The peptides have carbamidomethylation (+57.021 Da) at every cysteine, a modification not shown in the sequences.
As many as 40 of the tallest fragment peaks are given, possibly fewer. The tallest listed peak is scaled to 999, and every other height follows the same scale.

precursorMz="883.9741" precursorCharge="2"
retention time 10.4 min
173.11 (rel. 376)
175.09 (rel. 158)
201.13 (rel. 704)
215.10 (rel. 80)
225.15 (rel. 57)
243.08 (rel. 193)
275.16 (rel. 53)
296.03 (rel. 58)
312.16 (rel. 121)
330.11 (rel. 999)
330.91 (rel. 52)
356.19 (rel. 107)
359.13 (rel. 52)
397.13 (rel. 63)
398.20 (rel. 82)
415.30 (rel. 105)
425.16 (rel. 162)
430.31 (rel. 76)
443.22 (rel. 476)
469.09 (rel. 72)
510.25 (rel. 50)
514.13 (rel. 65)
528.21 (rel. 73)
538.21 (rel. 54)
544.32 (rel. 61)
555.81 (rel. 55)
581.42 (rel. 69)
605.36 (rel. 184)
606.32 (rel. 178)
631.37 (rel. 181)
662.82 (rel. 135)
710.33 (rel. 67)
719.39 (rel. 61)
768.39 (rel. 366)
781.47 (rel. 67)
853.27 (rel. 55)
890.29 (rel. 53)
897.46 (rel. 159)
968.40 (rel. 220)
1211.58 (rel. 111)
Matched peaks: y1 175.09, y3 359.13, y4 430.31, y5 544.32, y6 631.37, y7 768.39, y8 897.46, y9 968.40, y12 1211.58, y13²⁺ 662.82, y14²⁺ 719.39, b2 201.13, b3 330.11, b4 443.22, b3-H2O 312.16, b4-H2O 425.16, b5-H2O 538.21, b8-H2O 781.47, a2 173.11, a4 415.30, a5 528.21
ID: SLELIATAAEHSNAAIR (0.99)
Formula: C75H127N23O26 | Calculated monoisotopic mass: 1765.9323 Da | Mass error: +0.8 ppm | Matched intensity: 75% | Neutral mass: 1765.934 Da | Order not fixed by the main ion series: S1-L2, A6-A8, A15-I16

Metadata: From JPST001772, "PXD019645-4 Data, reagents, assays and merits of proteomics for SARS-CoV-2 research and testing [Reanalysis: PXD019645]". Enzyme used for proteolysis: trypsin. Instrument for these spectra: Orbitrap Fusion Lumos. MS2 resolution: low (0.5 m/z tolerance).